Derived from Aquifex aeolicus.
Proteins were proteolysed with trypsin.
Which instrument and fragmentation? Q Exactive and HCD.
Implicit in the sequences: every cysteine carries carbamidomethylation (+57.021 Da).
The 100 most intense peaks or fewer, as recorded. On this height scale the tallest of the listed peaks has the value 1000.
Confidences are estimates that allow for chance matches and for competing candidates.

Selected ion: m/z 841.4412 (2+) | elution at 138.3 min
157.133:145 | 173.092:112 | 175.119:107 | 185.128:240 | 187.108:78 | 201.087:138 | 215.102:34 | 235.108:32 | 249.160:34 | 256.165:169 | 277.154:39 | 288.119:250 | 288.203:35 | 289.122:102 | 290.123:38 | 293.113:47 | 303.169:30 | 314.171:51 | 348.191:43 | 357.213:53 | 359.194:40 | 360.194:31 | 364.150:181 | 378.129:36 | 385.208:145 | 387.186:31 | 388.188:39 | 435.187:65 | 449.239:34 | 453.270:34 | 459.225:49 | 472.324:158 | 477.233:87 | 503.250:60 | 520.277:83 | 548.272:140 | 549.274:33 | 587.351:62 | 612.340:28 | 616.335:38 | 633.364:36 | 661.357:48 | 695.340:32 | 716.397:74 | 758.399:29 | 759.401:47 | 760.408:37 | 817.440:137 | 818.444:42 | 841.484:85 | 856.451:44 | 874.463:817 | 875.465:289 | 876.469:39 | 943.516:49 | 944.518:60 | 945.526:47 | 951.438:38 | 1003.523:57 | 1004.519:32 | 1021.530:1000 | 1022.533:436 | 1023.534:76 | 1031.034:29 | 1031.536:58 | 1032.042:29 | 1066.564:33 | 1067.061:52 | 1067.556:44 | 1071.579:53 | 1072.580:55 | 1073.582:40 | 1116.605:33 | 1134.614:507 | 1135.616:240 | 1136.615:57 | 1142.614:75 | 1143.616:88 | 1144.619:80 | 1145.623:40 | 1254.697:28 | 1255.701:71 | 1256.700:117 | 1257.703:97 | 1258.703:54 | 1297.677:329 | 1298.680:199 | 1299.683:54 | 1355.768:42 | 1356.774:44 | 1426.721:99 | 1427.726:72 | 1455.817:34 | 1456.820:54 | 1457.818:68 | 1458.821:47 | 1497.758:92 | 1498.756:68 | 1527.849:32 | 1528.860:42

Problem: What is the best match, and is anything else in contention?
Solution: ALAEYLFGTEDALIR
Match probability: 0.99

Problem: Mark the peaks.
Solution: 175.12 is y1 +R; 288.20 is y2 +I; 472.32 is y4 +AL; 587.35 is y5 +D; 716.40 is y6 +E; 817.44 is y7 +T; 874.46 is y8 +G; 1021.53 is y9 +F; 1134.61 is y10 +L; 1297.68 is y11 +Y; 1426.72 is y12 +E; 1497.76 is y13 +A; 185.13 is b2 +AL; 256.17 is b3 +A; 385.21 is b4 +E; 548.27 is b5 +Y; 661.36 is b6 +L; 856.45 is y8-H2O; 1003.52 is y9-H2O; 1116.61 is y10-H2O; 157.13 is a2; 357.21 is a4; 520.28 is a5; 633.36 is a6; 173.09 is int AE-CO; 201.09 is int AE; 249.16 is int YL-CO; 277.15 is int YL; 288.12 is int GTE; 293.11 is int EY; 314.17 is int LAE; 364.15 is int AEY; 435.19 is int FGTE; 477.23 is int LAEY; 289.12 is int GTE+i; 290.12 is int GTE+2i; 549.27 is b5+i; 818.44 is y7+i; 875.47 is y8+i; 876.47 is y8+2i; 1004.52 is y9-H2O+i; 1022.53 is y9+i; 1023.53 is y9+2i; 1135.62 is y10+i; 1136.62 is y10+2i; 1298.68 is y11+i; 1299.68 is y11+2i; 1427.73 is y12+i; 1498.76 is y13+i